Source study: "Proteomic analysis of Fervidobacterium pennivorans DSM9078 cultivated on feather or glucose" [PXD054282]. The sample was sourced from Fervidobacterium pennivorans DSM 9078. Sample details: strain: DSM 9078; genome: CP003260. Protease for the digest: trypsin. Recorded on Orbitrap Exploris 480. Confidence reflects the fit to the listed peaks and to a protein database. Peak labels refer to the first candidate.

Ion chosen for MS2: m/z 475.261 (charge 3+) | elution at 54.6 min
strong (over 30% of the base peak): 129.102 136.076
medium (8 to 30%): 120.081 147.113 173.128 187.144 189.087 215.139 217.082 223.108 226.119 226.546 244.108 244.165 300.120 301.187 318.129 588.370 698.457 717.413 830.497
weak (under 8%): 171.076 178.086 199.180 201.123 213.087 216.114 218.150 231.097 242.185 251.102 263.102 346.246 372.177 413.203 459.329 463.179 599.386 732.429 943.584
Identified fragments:
147.113  y1 +K
218.150  y2 +A
346.246  y3 +K
459.329  y4 +L
588.370  y5 +E
717.413  y6 +E
830.497  y7 +I
943.584  y8 +I
251.102  b2 +YS
129.102  y1-H2O
201.123  y2-NH3
463.179  b4-H2O
223.108  a2
187.144  internal TI-CO
189.087  internal SE-CO
213.087  internal ET-H2O
215.139  internal TI
217.082  internal SE
231.097  internal ET
242.185  internal LK
300.120  internal SET-H2O
318.129  internal SET
372.177  internal IEE
136.076  imm. Y
Candidate: YSETIIEELKAK
How sure: confident, 99%
Mods: none; Elemental formula: C64H106N14O22; Theoretical neutral mass: 1422.7606 Da; Bond coverage: 9 of 11; Taxon: Fervidobacterium pennivorans; Measured neutral mass: 1422.761 Da